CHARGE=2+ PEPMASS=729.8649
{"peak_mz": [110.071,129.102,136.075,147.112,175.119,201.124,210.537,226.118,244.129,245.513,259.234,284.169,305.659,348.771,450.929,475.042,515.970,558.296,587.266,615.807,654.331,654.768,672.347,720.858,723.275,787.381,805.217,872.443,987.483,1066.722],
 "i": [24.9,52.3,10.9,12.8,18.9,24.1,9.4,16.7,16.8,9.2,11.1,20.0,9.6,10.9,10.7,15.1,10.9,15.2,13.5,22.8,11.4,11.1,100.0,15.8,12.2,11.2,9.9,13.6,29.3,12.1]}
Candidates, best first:
- DLDKDTVPQYHK: 0.99
Modifications: none
Chemical formula: C64H99N17O22
Monoisotopic mass: 1457.7151 Da
Share of listed intensity explained: 69%
Cleavages seen: 7 of 11
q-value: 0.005
Precursor neutral mass: 1457.715 Da
Residues whose order the peaks leave open: D1-L2, T6-V7, P8-Y10
Assigned peaks:
672.35	y5
129.10	y1-H2O
987.48	y8
110.07	immonium H
201.12	a2
615.81	y10++
284.17	y2
244.13	internal DK
226.12	internal PQ
720.86	p-H2O++
558.30	y9++
587.27	b5
147.11	y1
787.38	b7
136.08	immonium Y

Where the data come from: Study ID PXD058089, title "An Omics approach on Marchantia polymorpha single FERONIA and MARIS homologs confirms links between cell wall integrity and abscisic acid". The origin of the sample is Marchantia polymorpha. Sample details: run type: fraction series; material: thallus with rhizoids; pooled conditions: Tak-1, Tak-2, Mpfer-1, Mpmri-1; extract: strong cation exchange fractionation; fraction: SCX fraction 7. Proteins were proteolysed with trypsin. Recorded with HCD fragmentation (instrument: Q Exactive Plus).